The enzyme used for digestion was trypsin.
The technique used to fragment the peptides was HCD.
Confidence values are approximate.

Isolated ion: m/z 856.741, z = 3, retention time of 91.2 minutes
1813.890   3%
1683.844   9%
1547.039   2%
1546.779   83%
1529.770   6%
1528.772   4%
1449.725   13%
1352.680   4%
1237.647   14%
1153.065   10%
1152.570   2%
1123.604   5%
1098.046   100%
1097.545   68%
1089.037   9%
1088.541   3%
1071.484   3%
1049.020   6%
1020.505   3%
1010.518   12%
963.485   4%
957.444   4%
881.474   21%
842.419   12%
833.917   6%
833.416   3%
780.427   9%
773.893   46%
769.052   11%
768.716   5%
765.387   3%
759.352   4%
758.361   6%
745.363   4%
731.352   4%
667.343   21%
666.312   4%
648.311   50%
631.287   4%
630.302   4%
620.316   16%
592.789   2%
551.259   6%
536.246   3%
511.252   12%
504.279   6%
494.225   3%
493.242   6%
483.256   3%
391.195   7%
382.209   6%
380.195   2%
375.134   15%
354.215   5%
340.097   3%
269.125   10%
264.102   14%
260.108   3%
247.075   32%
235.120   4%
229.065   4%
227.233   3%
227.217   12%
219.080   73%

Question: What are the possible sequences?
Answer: DMQPGNLEHPPDNLETIYLSER
ID confidence: 99%
Runners-up: nothing close

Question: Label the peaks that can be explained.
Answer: 219.080 = a2, 229.065 = b2-18, 235.120 = internal HP, 247.075 = b2, 260.108 = internal MQ, 269.125 = internal PGN, 375.134 = b3, 380.195 = internal LEH, 382.209 = internal PGNL, 391.195 = y3, 504.279 = y4, 511.252 = internal PGNLE, 648.311 = internal PGNLEH, 666.312 = internal PPDNLE, 667.343 = y5, 765.387 = y13-17(2+), 773.893 = y13(2+), 780.427 = y6, 833.416 = y14-18(2+), 833.917 = y14-17(2+), 842.419 = y14(2+), 881.474 = y7, 963.485 = y16(2+), 1010.518 = y8, 1020.505 = y17(2+), 1049.020 = y18(2+), 1088.541 = y19-18(2+), 1089.037 = y19-17(2+), 1097.545 = y19(2+), 1098.046 = y19(2+) M+1, 1123.604 = y9, 1152.570 = y20-18(2+), 1153.065 = y20-17(2+), 1237.647 = y10, 1352.680 = y11, 1449.725 = y12, 1528.772 = y13-18, 1529.770 = y13-18 M+1, 1546.779 = y13, 1683.844 = y14

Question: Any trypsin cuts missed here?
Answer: None present.

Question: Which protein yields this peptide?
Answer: Protein transport protein sec16 (sec16a, A0A8M3B225), residues 536 to 557.

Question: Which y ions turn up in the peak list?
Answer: y3, y4, y5, y6, y7, y8, y9, y10, y11, y12, y13, y14, y16, y17, y18 and y19.